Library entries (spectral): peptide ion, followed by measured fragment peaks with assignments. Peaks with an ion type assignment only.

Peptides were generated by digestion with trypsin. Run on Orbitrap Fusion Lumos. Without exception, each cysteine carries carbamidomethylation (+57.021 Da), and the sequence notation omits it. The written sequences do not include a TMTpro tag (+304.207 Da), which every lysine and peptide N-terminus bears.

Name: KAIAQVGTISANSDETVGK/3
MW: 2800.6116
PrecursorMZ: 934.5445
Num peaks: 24
305.2137 14 tag ion
369.2610 14 b1²⁺
451.3180 18 y1
461.3235 23 b3²⁺
496.8412 28 b4²⁺
508.3406 90 y2
560.8673 63 b5²⁺
607.4084 45 y3
610.4051 44 b6²⁺
638.9158 41 b7²⁺
680.4340 33 b8-H2O²⁺
689.4365 100 b8²⁺
708.4596 28 y4
736.9710 16 b9-H2O²⁺
737.5278 12 b1
745.9804 32 b9²⁺
780.4863 21 b10-H2O²⁺
789.4971 27 b10²⁺
837.4941 15 y5
952.5287 21 y6
1039.5542 22 y7
1120.7288 13 b5
1219.7981 23 b6
1311.6689 22 y10
Chance of being right: 0.99